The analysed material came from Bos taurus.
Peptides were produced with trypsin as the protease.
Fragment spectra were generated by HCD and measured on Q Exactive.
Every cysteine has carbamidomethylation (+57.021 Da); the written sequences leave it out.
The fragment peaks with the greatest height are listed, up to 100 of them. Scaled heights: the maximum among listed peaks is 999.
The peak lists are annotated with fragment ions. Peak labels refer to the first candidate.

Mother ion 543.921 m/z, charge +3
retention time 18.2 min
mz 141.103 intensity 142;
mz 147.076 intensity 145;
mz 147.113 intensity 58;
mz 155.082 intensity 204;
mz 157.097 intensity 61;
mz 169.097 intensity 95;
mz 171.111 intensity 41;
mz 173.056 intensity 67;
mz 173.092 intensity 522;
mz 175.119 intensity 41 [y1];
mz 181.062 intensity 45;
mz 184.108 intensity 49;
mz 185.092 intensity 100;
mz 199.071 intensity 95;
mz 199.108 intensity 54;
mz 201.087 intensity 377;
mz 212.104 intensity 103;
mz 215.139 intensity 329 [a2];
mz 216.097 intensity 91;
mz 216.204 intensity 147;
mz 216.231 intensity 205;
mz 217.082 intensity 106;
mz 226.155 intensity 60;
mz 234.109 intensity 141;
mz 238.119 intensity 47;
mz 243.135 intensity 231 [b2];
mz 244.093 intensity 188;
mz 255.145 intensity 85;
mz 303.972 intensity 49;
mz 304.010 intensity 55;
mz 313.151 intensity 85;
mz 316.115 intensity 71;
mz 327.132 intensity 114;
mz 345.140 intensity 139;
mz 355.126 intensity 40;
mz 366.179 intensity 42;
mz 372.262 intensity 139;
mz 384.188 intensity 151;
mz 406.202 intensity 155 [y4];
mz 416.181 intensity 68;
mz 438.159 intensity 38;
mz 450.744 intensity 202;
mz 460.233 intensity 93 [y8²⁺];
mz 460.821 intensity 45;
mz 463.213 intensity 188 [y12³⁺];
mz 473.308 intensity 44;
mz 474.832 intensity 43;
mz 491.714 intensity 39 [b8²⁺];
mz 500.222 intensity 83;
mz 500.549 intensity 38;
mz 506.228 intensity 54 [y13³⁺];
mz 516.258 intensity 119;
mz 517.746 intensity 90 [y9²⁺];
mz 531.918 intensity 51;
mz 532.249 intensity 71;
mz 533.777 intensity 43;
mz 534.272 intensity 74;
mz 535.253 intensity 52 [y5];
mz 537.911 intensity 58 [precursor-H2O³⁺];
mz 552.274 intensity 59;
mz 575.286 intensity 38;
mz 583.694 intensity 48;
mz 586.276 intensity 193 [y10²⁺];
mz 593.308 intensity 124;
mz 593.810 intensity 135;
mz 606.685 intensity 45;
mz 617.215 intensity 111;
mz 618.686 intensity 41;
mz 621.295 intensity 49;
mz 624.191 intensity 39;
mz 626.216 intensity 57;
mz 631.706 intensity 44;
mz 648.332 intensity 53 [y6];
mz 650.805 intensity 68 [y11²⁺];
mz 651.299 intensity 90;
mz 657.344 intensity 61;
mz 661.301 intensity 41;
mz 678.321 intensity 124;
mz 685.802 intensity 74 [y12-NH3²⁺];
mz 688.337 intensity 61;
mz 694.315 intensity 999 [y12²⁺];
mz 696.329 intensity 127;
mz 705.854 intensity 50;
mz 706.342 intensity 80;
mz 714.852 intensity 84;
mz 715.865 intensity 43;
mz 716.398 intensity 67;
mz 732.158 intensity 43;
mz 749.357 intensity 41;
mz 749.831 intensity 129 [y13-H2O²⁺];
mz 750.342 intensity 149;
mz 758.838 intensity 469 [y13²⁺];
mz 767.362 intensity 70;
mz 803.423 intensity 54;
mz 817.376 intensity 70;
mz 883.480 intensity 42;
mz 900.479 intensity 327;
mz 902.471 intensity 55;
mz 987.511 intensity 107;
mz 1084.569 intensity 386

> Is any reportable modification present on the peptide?
Nope.

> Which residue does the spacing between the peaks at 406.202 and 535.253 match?
For a gap of 129.051, the match is glutamate (E), with residue mass 129.043.

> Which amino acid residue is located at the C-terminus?
R (arginine).

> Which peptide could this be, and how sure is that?
* LESEHDRDLEGSSR (0.99)
Probably mixed in: AEDGATPSPSNETPKK (3+, m/z 543.60): y1 147.113, b2 201.087, b3 316.115, y3 372.262, y4 473.308, y6 716.398, y7 803.423, y8 900.479, y9 987.511, y10 1084.569